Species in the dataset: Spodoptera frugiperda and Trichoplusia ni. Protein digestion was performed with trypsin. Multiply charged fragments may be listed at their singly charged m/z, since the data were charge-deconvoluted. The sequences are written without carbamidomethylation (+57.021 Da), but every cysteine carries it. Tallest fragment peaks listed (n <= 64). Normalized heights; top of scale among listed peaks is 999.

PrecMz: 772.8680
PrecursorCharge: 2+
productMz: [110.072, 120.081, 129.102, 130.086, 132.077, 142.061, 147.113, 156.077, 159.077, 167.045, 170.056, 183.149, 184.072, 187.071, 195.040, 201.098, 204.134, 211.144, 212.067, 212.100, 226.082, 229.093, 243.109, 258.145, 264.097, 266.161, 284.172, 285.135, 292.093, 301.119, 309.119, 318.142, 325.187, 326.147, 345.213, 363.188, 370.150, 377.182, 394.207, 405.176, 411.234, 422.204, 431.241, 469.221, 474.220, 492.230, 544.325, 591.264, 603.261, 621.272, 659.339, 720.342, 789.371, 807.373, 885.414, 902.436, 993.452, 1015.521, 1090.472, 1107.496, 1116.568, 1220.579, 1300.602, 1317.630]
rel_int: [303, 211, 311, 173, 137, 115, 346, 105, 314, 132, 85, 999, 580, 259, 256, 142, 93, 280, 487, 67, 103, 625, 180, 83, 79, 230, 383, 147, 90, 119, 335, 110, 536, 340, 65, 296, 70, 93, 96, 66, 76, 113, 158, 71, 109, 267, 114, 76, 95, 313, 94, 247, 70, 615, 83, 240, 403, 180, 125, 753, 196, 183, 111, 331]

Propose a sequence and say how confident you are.
DANQTLNEDLFHK - 0.99

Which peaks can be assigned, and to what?
147.113 [y1]; 284.172 [y2]; 431.241 [y3]; 544.325 [y4]; 902.436 [y7]; 1015.521 [y8]; 1116.568 [y9]; 187.071 [b2]; 129.102 [y1-H2O]; 130.086 [y1-NH3]; 266.161 [y2-H2O]; 885.414 [y7-NH3]; 159.077 [a2]; 110.072 [immonium H]; 120.081 [immonium F]

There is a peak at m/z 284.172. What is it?
The ion observed at m/z 284.172 is y2. It represents the last 2 residues (HK), charge 1+.

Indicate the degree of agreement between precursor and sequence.
Error -3.4 ppm vs. calculated m/z 772.8706.

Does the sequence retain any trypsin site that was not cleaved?
Count: 0.

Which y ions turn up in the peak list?
y1, y2, y3, y4, y7, y8 and y9.